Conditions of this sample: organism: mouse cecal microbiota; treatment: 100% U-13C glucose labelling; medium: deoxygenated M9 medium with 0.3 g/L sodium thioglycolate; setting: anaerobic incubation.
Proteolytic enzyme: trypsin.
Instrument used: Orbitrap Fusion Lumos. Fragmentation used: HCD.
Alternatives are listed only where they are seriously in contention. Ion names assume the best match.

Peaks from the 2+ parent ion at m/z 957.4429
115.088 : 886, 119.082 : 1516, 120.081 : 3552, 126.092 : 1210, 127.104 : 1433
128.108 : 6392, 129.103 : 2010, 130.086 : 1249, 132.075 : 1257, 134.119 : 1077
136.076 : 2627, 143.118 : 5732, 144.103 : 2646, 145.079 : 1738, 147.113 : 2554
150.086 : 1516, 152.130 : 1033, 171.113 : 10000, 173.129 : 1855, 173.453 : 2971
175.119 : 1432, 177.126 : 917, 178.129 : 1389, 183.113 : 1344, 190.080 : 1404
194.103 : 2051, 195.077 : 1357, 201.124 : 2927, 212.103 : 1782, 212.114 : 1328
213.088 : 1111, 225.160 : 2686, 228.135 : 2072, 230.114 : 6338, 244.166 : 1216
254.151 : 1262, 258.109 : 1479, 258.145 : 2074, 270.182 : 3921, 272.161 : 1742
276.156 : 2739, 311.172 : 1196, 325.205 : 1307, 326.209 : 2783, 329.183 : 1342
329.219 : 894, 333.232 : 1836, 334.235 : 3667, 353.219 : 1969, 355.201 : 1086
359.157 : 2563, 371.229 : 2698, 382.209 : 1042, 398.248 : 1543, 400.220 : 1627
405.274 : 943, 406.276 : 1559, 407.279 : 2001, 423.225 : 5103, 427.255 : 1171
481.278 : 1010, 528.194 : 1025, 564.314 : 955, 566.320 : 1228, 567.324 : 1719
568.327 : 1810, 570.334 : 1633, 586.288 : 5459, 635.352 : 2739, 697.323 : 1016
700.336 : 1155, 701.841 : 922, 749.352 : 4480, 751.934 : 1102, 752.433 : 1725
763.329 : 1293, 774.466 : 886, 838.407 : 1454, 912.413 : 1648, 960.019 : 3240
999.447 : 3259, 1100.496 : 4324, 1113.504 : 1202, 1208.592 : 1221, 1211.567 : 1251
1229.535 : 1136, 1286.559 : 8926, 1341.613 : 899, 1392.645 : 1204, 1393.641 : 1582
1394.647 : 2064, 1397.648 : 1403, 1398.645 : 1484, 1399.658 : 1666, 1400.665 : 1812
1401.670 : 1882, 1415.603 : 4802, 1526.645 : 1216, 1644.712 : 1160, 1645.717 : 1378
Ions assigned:
mz,ion
147.113,y1
276.156,y2
1229.535,y10
1286.559,y11
1415.603,y12
171.113,b2
272.161,b3
329.183,b4
129.103,y1-H2O
130.086,y1-NH3
258.145,y2-H2O
254.151,b3-H2O
311.172,b4-H2O
481.278,b6-H2O
143.118,a2
244.166,a3
228.135,int GVA
258.109,int AEG
371.229,int LTGV
400.220,int NITA
136.076,imm(Y)
Peptide call: GLTGVAEGNITADEYM(+15.99)EK (leaning, 65%); else GLTGAVEGNITADEYM(+15.99)EK (doubtful, 25%)